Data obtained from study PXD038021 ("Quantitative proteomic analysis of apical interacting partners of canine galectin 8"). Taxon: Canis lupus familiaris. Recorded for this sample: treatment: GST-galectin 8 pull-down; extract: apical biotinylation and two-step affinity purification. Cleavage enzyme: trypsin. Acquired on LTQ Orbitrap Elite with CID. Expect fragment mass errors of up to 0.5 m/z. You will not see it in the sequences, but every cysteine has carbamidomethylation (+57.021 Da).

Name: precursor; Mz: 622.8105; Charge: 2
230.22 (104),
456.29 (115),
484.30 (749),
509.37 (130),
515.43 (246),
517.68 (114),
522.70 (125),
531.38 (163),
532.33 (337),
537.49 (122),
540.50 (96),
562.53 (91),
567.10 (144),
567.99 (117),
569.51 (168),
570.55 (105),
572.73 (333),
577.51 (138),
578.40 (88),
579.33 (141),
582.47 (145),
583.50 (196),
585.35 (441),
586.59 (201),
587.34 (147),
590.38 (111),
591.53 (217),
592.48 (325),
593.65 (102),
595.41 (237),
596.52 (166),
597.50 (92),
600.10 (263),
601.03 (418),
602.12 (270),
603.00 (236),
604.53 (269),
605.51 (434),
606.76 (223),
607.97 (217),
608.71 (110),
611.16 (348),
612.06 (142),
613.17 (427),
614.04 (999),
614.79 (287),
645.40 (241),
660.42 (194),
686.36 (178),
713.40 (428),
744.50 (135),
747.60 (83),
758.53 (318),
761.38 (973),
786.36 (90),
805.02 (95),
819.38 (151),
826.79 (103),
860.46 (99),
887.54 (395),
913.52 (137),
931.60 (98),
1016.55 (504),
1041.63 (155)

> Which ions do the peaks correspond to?
532.33: y5, 660.42: y6 +Q, 761.38: y7 +T, 860.46: y8 +V, 931.60: y9 +A, 484.30: b5, 585.35: b6 +T, 713.40: b7 +Q, 913.52: b9 +AE, 1041.63: b10 +Q, 456.29: a5, 614.04: precursor-H2O²⁺

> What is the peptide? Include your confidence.
LEAAVTQAEQQG - confident, 99%

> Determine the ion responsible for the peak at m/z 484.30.
m/z 484.30, ion b5, the first 5 residues (LEAAV), charge 1+.

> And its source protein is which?
Keratin 82 (KRT82, A0A8C0P3V7), residues 358 to 369; number of other genes with the same peptide: 4.